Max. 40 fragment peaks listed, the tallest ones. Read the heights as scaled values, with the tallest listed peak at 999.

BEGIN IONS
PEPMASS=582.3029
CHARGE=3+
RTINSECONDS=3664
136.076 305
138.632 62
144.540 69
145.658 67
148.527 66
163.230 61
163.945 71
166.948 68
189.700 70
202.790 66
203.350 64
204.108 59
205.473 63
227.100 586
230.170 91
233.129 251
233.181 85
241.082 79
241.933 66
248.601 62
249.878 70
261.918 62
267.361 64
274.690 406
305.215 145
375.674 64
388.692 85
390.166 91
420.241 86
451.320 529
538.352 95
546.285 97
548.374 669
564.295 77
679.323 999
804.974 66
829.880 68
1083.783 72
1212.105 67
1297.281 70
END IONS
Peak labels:
451.320,y1
548.374,y2
274.690,y2++
420.241,b1
564.295,b3
679.323,b4
546.285,b3-H2O
390.166,int. PYE
136.076,Y immonium
305.215,intact tag
Interpretation: (tmtpro)-DGSDPYEEPK(tmtpro)
Confidence in the match: confident
Modifications: a TMTpro tag on the N-terminus and a TMTpro tag on K10; Matched intensity: 55%; Bonds covered: 5 of 9; From protein: Ethanolamine-phosphate cytidylyltransferase (Pcyt2, O88637); Position in protein: 335-344; Protein's organism: Rattus norvegicus; Measured neutral mass: 1743.887 Da; Residues whose order the peaks leave open: G2-S3, P5-E8

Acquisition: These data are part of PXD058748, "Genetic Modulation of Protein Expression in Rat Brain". Material from Rattus norvegicus was analysed. Sample details: material: whole brain. Cleaved with trypsin. The instrument in this experiment was Orbitrap Fusion; ions were fragmented by HCD.